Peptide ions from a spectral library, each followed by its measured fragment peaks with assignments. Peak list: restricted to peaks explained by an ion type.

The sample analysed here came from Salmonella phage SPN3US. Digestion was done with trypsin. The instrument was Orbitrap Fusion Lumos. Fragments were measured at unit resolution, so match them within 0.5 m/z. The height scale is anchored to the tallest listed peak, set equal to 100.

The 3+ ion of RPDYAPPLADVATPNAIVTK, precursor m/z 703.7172
129.1; 27 = a1 or y1-H2O
136.1; 32 = immonium Y
147.1; 22 = y1
185.1; 22 = b3^2+
347.3; 19 = y3
350.8; 88 = b6^2+
369.2; 23 = b3
372.0; 18 = y7^2+
399.3; 40 = b7^2+
549.0; 25 = b10^2+
603.2; 100 = b5
604.2; 45 = b5 M+1
742.4; 41 = y7
743.4; 17 = y7 M+1
843.4; 22 = y8
910.5; 22 = b8
914.5; 30 = y9
1096.4; 43 = b10
1097.4; 35 = b10 M+1
How sure: secure